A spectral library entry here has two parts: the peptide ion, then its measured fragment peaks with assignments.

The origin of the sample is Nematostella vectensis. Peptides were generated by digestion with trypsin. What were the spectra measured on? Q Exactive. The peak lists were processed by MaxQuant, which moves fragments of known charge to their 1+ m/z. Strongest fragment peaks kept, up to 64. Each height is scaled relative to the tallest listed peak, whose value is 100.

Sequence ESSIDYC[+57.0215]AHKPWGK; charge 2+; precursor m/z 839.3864
129.1023=21 [y1-H2O]; 130.0862=6 [y1-NH3]; 136.0757=15 [immonium Y]; 147.1130=11 [y1]; 173.1291=10 [int(SI-CO)]; 181.0608=9; 186.1239=3 [y2-H2O]; 199.0709=9 [b2-H2O]; 201.1232=3 [int(SI)]; 204.1342=19 [y2]
209.1029=3 [int(AH)]; 217.0822=3 [b2]; 240.0976=5; 250.0816=7; 256.1443=12 [int(PW-CO)]; 266.1613=20 [int(HK)]; 268.0928=11; 284.1393=22 [int(PW)]; 286.1029=33 [b3-H2O]; 304.1123=10 [b3]
310.1764=7; 316.1494=11 [int(SID)]; 337.1977=5 [int(AHK)]; 347.1701=5; 353.1811=9; 359.1716=3; 369.1348=7 [int(C[+57.0215]AH)]; 371.1926=14; 381.1766=3; 389.2029=3
390.2123=13 [y3]; 399.1861=12 [b4-H2O]; 469.2549=11 [y4-H2O]; 487.1977=3; 487.2665=100 [y4]; 497.2285=10 [int(C[+57.0215]AHK)]; 514.2144=11 [b5-H2O]; 532.2295=5 [b5]; 597.3510=6; 615.3616=27 [y5]
647.2234=8; 660.2881=18; 752.4186=11 [y6]; 766.8413=5; 774.8608=3 [y13++]; 775.3245=30; 775.8376=2; 792.3619=40; 823.4553=11 [y7]; 888.3931=20
975.4431=2; 983.4857=21 [y8]; 1035.4116=2; 1063.4174=6 [b9]; 1146.5486=32 [y9]; 1173.5032=14 [b10-H2O]; 1191.5127=11 [b10]; 1192.4990=9; 1261.5699=28; 1261.5826=18 [y10]
1374.6567=7 [y11]; 1461.6918=16 [y12]; 1659.7506=67; 1677.7820=84
How sure: 0.99

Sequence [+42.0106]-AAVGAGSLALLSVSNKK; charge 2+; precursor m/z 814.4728
120.0810=24; 129.1023=43 [y1-H2O]; 136.0757=20; 147.0764=16; 147.1126=13 [y1]; 171.1131=13; 175.1195=9; 183.1492=17; 185.0921=36 [b2]; 186.1235=10
199.1077=11; 212.1028=46; 213.0874=19; 228.1344=13 [int(AVG)]; 256.1653=24 [a3]; 260.1613=16; 284.1601=41 [b3]; 313.1883=9 [a4]; 316.1141=9; 325.1863=23
326.1670=11; 327.2037=10; 341.1815=64 [b4]; 412.2185=22 [b5]; 464.2282=9; 469.2396=14 [b6]; 471.2560=48; 476.2821=17 [y4]; 520.3268=9; 538.2579=9 [b7-H2O]
584.3427=9; 592.3505=16; 616.3329=12; 651.3439=11 [b8-H2O]; 662.3837=20 [y6]; 698.3810=9; 705.4341=12; 740.3967=19 [b9]; 775.4670=17 [y7]; 805.4874=15
811.4107=10; 819.4559=13; 838.4409=9; 886.4335=15; 888.5591=18 [y8]; 959.5894=20 [y9]; 1001.4543=29; 1016.5033=11; 1023.5440=19; 1053.4709=10
1072.6770=16 [y10]; 1114.5450=16; 1146.6620=20; 1159.7155=13 [y11]; 1216.7373=37 [y12]; 1221.6055=35; 1259.7488=26; 1312.6438=12; 1312.6543=11; 1344.7836=78 [y14]
1350.6355=15; 1443.8564=17 [y15]; 1627.9398=100 [precursor]; 2119.0381=18
How sure: 0.99

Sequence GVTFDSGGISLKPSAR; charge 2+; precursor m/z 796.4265
110.0712=11; 120.0806=5 [immonium F]; 129.1024=35 [a2]; 130.0657=3; 130.0864=4; 133.0430=6; 136.0756=4; 147.1121=3; 155.0813=3; 157.0969=10 [b2]
159.0916=4; 171.0764=4; 173.1280=3 [int(VT-CO)]; 175.1188=19 [y1]; 182.0922=3; 200.1024=5; 201.1241=4 [int(VT)]; 226.1187=3; 229.1171=3; 240.1342=4 [b3-H2O]
243.1333=3; 244.0923=3; 244.1291=4; 249.1253=4 [int(TF)]; 258.1447=13 [b3]; 270.1089=3; 294.1420=5; 311.1346=4; 343.1955=3; 347.1388=5
364.1499=5 [int(TFD)]; 375.1320=21; 380.1557=5; 386.1464=3; 398.1674=4; 404.1599=11; 430.2403=40 [y4]; 469.1021=3; 506.1721=5; 535.3179=3
558.3381=14 [y5]; 589.2906=16; 591.2673=3; 594.3175=4 [y12++]; 646.2814=3 [b7-H2O]; 667.8548=10 [y13++]; 672.4371=4; 675.3356=4; 744.3347=3; 758.4476=26 [y7]
767.9232=3 [y15++]; 786.8818=3; 787.4083=4 [precursor-H2O++]; 817.3855=4; 846.4372=3; 928.5638=4 [y9]; 985.5769=9 [y10]; 1045.4979=52; 1072.6129=31 [y11]; 1187.6416=14 [y12]
1334.7112=5 [y13]; 1435.7499=21 [y14]; 1511.7795=15; 1591.8356=100 [precursor]
How sure: 0.99

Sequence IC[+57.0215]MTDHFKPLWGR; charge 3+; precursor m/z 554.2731
120.0810=25 [immonium F]; 129.1025=86; 130.0863=38; 131.1183=32; 147.1126=40; 148.1178=5; 153.0771=27; 155.1178=27; 171.1487=9; 175.1183=8 [y1]
181.0722=40; 183.1489=12; 209.1392=14; 216.0803=11; 235.1189=9; 237.1347=10; 246.1820=7; 257.1394=7; 267.6631=6; 274.1217=10 [b2]
280.1394=22; 285.5679=6; 314.6820=7 [y5++]; 334.1870=28; 362.1820=22; 379.2075=5; 418.2200=6 [y3]; 419.1216=6; 539.6138=8; 628.3566=64 [y5]
628.8300=7 [y10++]; 635.2921=7; 648.3348=10; 685.3438=9 [y11-H2O++]; 740.8957=7; 756.4554=29 [y6]; 763.3603=14; 765.8506=9 [y12-NH3++]; 790.0528=7; 903.5286=8 [y7]
1020.2151=7; 1040.5802=21 [y8]; 1111.7053=7; 1112.2299=7; 1135.5659=8; 1281.6475=27; 1337.6683=8; 1380.7223=17; 1387.6924=62 [y11]; 1547.7316=100 [y12]
How sure: 0.99